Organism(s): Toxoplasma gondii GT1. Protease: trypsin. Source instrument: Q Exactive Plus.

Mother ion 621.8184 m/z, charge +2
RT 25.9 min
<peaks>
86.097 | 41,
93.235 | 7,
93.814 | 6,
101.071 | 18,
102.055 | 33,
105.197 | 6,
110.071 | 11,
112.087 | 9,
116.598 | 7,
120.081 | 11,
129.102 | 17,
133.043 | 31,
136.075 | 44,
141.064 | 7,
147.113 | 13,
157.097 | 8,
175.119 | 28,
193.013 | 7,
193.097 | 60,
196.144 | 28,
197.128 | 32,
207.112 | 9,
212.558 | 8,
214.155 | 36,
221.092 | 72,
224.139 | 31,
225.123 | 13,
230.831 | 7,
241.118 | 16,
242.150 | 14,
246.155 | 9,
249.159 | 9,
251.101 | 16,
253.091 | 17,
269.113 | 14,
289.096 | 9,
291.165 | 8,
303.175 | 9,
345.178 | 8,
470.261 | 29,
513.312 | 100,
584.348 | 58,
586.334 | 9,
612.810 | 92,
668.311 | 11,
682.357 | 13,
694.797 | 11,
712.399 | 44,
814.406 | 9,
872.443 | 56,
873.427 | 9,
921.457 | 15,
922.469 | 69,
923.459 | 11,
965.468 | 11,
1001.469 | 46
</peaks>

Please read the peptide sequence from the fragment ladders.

Neutral precursor mass: 1241.622 Da, from m/z 621.8184 at charge 2+.

From the C-terminus, the y series, with water plus one proton (19.018) as its origin:
y1 175.119: +156.101 = R
y2 303.175: +128.056 = Q
y4 513.312: +210.137 = maybe L/I + P; order not shown
y5 584.348: +71.036 = A
y6 712.399: +128.051 = Q
y7 872.443: +160.044 = C(+57.02)
y8 1001.469: +129.026 = E
The gap from the last y ion to the whole peptide (MH+) is 241.16, which corresponds to maybe K + L/I, or L/I + Q; order not shown

From these steps alone: <241.16>EC[Carbamidomethyl]QA<210.137>QR.

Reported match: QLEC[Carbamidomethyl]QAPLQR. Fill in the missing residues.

QL accounts for the 241.16 gap (calc. 241.143).
PL accounts for the 210.137 gap (calc. 210.137).
Whole peptide: calculated 1241.619 Da, measured 1241.622.

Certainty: 99%
Fragment annotation: 175.12 y1; 303.18 y2; 513.31 y4; 584.35 y5; 712.40 y6; 872.44 y7; 1001.47 y8; 242.15 b2; 224.14 b2-H2O; 225.12 b2-NH3; 101.07 a1; 214.16 a2; 612.81 parent-H2O²⁺; 289.10 int. C[Carbamidomethyl]Q; 86.10 L/I immonium; 102.06 E immonium; 112.09 R-NH3 immonium; 133.04 C(cam) immonium